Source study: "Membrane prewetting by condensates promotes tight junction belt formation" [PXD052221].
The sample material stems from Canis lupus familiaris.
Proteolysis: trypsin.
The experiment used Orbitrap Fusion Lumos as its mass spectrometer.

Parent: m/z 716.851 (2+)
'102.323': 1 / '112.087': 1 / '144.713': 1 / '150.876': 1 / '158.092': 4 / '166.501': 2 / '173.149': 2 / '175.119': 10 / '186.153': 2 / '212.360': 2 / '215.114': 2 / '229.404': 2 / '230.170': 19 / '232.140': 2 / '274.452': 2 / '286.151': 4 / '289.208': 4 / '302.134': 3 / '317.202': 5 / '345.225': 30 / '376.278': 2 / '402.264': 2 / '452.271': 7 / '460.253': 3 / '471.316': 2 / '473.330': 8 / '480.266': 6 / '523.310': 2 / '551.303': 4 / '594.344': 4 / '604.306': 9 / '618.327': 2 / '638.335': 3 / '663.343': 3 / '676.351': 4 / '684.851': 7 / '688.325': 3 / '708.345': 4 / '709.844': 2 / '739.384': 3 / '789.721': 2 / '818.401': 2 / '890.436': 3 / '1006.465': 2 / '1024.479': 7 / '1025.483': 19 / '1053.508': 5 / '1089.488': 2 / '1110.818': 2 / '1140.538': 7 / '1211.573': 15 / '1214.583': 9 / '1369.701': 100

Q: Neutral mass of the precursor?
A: 1431.687 Da, the result of (m/z minus 1.00728) times 2.

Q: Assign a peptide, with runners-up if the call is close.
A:
- (tmt)-SYASTM(ox)SDLGR: confident

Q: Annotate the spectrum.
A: 112.09 [immonium R-17] | 158.09 [y1-17] | 175.12 [y1] | 215.11 [y2-17] | 230.17 [cleaved tag] | 232.14 [y2] | 289.21 [a1] | 317.20 [b1] | 345.23 [y3] | 452.27 [a2] | 460.25 [y4] | 480.27 [b2] | 523.31 [a3] | 551.30 [b3] | 638.34 [b4] | 684.85 [precursor-64^2] | 708.35 [precursor-17^2] | 739.38 [b5] | 818.40 [y8-64] | 1024.48 [b8-64]

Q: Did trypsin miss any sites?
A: Missed cleavages: none.

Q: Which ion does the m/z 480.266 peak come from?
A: The peak at m/z 480.266 comes from b2, that is, the first 2 residues (SY), charge 1+.

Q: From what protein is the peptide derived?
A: Sorbin and SH3 domain containing 2 (SORBS2, A0A8C0RLV5), residues 1040 to 1050; number of other genes with the same peptide: 6.